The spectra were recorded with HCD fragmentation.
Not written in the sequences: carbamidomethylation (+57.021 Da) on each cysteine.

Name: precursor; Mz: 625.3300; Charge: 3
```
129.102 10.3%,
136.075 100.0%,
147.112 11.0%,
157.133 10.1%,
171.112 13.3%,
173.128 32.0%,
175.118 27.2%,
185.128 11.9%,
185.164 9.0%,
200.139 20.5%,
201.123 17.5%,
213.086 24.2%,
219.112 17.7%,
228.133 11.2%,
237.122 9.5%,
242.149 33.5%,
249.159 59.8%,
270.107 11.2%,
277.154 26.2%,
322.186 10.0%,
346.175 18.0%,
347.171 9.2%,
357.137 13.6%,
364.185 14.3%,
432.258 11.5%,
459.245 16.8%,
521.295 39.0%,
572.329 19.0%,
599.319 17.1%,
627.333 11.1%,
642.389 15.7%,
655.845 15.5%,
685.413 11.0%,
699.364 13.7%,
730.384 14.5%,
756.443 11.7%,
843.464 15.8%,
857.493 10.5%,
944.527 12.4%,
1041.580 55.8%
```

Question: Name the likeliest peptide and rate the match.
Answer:
- LYSLSGPDPSTAILHFR, 99%

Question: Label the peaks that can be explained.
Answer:
- 136.075: immonium Y
- 249.159: a2
- 1041.580: y9
- 521.295: y9^2
- 173.128: int. SL-CO
- 175.118: y1
- 277.154: b2
- 213.086: int. PD
- 572.329: y4
- 346.175: b3-H2O
- 201.123: int. SL
- 459.245: y3
- 655.845: y12^2
- 364.185: b3
- 699.364: y13^2
- 357.137: int. SGPD
- 944.527: y8
- 185.128: int. AI
- 756.443: y6
- 270.107: int. GPD
- 627.333: y11^2
- 685.413: y5
- 857.493: y7
- 157.133: int. AI-CO
- 322.186: y2

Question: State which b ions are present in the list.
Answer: b2 and b3.

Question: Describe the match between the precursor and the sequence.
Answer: The calculated m/z is 625.3317, so the error is -2.8 ppm.

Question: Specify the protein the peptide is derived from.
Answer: Microsomal glutathione S-transferase 1 (MGST1, P10620), residues 92 to 108.

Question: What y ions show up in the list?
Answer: y1, y2, y3, y4, y5, y6, y7, y8, y9, y11, y12 and y13.